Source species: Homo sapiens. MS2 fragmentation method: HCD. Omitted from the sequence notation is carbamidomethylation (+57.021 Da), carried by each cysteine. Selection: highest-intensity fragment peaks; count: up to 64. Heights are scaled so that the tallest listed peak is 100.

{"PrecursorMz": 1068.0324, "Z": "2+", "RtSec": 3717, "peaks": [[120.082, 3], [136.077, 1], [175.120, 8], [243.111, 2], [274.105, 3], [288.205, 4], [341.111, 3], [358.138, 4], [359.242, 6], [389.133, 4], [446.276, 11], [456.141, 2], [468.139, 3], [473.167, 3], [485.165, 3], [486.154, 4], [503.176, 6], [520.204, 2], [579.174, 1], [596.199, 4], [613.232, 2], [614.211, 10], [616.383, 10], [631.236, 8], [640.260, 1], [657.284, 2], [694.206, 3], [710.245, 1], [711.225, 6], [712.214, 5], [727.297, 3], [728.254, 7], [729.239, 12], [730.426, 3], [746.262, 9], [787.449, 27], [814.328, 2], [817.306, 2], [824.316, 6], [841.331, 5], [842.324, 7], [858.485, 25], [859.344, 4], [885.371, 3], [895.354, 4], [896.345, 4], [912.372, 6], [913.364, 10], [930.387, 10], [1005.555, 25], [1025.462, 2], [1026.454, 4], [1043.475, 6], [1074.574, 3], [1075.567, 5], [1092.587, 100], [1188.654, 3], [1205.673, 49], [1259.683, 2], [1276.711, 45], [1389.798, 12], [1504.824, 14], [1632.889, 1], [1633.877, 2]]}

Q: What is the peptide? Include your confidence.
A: SGEDNQDLAISFAGNGLSALR 0.99

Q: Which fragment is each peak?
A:
F immonium	120.082
y1	175.120
internal NQ	243.111
b3	274.105
y2	288.205
internal DNQ	358.138
y3	359.242
b4	389.133
y4	446.276
internal DNQD	473.167
b5-H2O	485.165
b5-NH3	486.154
b5	503.176
b6-H2O	613.232
b6-NH3	614.211
y6	616.383
b6	631.236
b7-H2O	728.254
b7-NH3	729.239
y7	730.426
b7	746.262
y8	787.449
b8-H2O	841.331
b8-NH3	842.324
y9	858.485
b8	859.344
b9-H2O	912.372
b9-NH3	913.364
b9	930.387
y10	1005.555
b10-H2O	1025.462
b10-NH3	1026.454
b10	1043.475
y11-H2O	1074.574
y11-NH3	1075.567
y11	1092.587
y12-NH3	1188.654
y12	1205.673
y13-NH3	1259.683
y13	1276.711
y14	1389.798
y15	1504.824
y16	1632.889